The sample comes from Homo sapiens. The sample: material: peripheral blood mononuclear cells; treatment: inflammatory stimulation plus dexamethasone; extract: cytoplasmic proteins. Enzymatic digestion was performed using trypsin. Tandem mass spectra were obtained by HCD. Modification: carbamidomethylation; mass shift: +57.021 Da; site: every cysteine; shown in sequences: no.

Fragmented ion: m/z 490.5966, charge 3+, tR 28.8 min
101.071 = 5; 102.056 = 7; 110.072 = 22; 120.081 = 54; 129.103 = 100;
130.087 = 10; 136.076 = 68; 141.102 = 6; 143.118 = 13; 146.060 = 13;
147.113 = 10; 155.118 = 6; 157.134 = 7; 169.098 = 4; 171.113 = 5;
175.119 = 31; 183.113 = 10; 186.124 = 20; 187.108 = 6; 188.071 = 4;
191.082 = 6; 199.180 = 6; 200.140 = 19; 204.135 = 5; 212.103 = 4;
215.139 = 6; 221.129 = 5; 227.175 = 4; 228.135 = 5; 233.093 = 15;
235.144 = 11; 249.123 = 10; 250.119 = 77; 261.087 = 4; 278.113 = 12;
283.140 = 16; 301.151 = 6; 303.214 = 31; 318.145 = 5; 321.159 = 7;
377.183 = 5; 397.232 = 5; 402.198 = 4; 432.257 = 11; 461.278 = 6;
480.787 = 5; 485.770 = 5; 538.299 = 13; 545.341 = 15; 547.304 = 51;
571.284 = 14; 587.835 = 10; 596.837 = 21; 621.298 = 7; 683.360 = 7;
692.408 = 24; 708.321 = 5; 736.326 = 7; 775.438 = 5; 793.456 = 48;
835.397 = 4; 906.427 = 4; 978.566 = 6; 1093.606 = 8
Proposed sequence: NYVN(deam)GKTFLEKR, probability 99%
Elemental formula: C66H104N18O20 | Theoretical neutral mass: 1468.7674 Da | Share of listed intensity explained: 60% | Bond coverage: 10 of 11 | Organism: Homo sapiens | Observed mass: 1468.768 Da | Residues whose order the peaks leave open: N1-Y2
Interpreted peaks: immonium E 102.056 | immonium F 120.081 | immonium Y 136.076 | y1 175.119 | GK internal 186.124 | TF-CO internal 221.129 | TF internal 249.123 | a2 250.119 | b2-NH3 261.087 | b2 278.113 | N(deam)GK internal 301.151 | y2 303.214 | b3 377.183 | y6++ 397.232 | N(deam)GKT internal 402.198 | y3 432.257 | y7++ 461.278 | y8-H2O++ 480.787 | y9-H2O++ 538.299 | y4 545.341 | y9++ 547.304 | y10-H2O++ 587.835 | y10++ 596.837 | y5 692.408 | y6-H2O 775.438 | y6 793.456 | y8 978.566 | y9 1093.606